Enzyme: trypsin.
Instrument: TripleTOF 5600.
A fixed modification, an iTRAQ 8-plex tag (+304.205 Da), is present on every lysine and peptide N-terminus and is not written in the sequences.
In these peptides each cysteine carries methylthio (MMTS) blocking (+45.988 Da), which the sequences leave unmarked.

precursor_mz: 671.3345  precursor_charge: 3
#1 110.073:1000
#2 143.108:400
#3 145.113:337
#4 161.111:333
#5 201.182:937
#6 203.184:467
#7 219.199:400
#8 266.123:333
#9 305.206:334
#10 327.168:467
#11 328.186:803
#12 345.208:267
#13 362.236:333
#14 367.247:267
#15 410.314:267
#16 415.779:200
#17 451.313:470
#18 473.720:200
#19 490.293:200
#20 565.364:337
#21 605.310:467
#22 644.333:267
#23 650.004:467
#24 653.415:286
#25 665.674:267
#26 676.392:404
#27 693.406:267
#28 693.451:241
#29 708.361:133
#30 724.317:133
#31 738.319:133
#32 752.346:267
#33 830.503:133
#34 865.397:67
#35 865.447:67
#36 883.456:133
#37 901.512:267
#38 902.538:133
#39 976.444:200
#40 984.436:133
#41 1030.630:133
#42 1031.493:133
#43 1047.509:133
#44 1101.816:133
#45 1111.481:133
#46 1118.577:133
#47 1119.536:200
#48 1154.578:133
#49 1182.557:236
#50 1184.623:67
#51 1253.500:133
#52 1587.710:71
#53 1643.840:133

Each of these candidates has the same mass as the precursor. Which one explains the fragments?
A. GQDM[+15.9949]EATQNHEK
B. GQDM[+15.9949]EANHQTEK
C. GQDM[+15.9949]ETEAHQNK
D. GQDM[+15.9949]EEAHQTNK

The answer is C. Matched b and y ions per candidate: 5 for A, 5 for B, 10 for C and 7 for D.

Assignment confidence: 0.99
Ions assigned: 451.313 [y_1+]; 565.364 [y_2+]; 693.406 [y_3+]; 901.512 [y_5+]; 362.236 [b_1+]; 490.293 [b_2+]; 605.310 [b_3+]; 752.346 [b_4+]; 1111.481 [b_7+]; 724.317 [b_10++]; 676.392 [y_3-NH3+]; 650.004 [p-CH4SO+++]; 665.674 [p-NH3+++]; 110.073 [immonium H]